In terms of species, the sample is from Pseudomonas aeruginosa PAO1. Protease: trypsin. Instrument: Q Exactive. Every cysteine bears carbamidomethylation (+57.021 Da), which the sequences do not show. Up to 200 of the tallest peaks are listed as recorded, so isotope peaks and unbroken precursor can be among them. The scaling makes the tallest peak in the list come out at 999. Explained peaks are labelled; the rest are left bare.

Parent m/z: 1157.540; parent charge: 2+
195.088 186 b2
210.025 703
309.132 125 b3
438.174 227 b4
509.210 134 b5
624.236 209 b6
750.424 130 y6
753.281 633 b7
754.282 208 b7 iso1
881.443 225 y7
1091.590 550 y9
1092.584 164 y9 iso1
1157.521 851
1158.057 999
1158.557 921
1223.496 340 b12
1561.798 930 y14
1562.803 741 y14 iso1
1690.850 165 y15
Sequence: GHNEADEPSGTQPLMYQQIAK - high, 90%
Modified residues: none
Chemical formula: C98H152N28O35S
Calculated mass: 2313.0696 Da
Share of listed intensity explained: 59%
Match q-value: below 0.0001
Species: Pseudomonas aeruginosa
Residues whose order the peaks leave open: G1-H2, P8-Q12, P13-L14, Y16-K21